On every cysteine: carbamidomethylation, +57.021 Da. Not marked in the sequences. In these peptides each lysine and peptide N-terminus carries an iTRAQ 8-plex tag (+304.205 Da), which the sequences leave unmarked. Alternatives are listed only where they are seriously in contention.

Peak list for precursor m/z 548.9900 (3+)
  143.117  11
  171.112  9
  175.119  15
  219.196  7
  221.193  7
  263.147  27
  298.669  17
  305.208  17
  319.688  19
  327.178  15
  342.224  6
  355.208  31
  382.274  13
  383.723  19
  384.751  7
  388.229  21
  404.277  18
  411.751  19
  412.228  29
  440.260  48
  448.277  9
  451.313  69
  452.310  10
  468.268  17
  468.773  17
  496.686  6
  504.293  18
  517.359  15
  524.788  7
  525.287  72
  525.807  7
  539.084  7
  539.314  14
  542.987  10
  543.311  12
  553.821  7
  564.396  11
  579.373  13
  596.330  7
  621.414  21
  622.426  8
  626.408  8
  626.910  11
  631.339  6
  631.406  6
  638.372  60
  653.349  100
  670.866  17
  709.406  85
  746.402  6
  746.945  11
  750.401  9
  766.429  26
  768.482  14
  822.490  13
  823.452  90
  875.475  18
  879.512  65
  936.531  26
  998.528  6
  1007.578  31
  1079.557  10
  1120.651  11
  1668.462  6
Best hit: YAGGIGLAIHNVR 99%
Error: +4.1 ppm
Cleavages seen: 11 of 12
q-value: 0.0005
Neutral mass: 1643.948 Da
Order not fixed by the main ion series: N11-V12
Fragment ions: internal-GI-28 143.117, internal-GI 171.112, y1 175.119, y4^2 263.147, y5^2 319.688, y6^2 355.208, y3 388.229, y7^2 411.751, y8^2 440.260, b1 468.268, y4 525.287, b2 539.314, p-18^3 542.987, p-17^3 543.311, y11^2 553.821, b3 596.330, y5 638.372, b4 653.349, y6 709.406, b5 766.429, y7 822.490, b6 823.452, y8 879.512, b7 936.531, b8 1007.578, b9 1120.651

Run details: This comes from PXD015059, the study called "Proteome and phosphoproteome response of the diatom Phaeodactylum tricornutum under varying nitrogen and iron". Material from Phaeodactylum tricornutum was analysed. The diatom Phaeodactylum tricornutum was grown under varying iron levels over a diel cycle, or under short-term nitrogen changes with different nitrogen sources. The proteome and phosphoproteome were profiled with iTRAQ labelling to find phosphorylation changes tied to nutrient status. Experimental condition: material: cells. Protease used: trypsin. The experiment used LTQ Orbitrap Velos as its mass spectrometer.